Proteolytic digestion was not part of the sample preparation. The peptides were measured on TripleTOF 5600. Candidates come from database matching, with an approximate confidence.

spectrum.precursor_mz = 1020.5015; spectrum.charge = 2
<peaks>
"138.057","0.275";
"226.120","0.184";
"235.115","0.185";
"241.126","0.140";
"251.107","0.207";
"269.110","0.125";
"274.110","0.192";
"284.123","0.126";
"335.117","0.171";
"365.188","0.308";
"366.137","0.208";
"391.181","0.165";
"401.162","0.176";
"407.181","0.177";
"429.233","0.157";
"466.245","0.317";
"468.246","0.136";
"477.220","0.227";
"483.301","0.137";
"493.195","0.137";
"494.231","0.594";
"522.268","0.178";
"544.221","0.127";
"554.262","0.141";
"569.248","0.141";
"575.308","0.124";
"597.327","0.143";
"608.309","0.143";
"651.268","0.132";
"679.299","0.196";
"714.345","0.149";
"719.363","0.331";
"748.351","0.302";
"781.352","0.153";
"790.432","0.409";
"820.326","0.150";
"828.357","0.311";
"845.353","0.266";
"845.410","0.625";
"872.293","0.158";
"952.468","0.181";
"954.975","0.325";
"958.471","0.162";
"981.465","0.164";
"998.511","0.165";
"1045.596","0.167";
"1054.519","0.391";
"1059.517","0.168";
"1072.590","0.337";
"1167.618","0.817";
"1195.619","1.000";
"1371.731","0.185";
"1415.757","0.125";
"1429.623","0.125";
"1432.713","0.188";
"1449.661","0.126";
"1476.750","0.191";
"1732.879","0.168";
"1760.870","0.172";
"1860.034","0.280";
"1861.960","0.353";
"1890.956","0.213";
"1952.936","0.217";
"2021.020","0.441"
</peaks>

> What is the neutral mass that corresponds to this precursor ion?
Take the m/z, subtract 1.00728, multiply what remains by 2, and you get 2038.988 Da.

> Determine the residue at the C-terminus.
Methionine (M).

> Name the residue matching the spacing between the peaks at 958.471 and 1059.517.
The gap equals 101.046 and corresponds to threonine (T), which has a residue mass of 101.048.

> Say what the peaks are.
365.188 b3+
466.245 a4+
494.231 b4+
651.268 y5+
828.357 y7-NH3+
958.471 y8+
981.465 b8+
1059.517 y9+
1167.618 a10+
1195.619 b10+
1371.731 b12-H2O+
1476.750 b13+
1890.956 b16+

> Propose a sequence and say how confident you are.
[Gln->pyro-Glu]-QPREPQVYTLPPSREEM
Conf.: firm, 99%
Other contenders: nothing close

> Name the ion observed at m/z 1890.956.
The ion b16+ gives the peak at m/z 1890.956; it corresponds to the first 16 residues (QPREPQVYTLPPSREE), charge 1+.

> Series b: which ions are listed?
b3, b4, b8, b10, b13 and b16.

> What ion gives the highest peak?
Ion: b10+. m/z: 1195.619. Corresponds to the first 10 residues (QPREPQVYTL), charge 1+.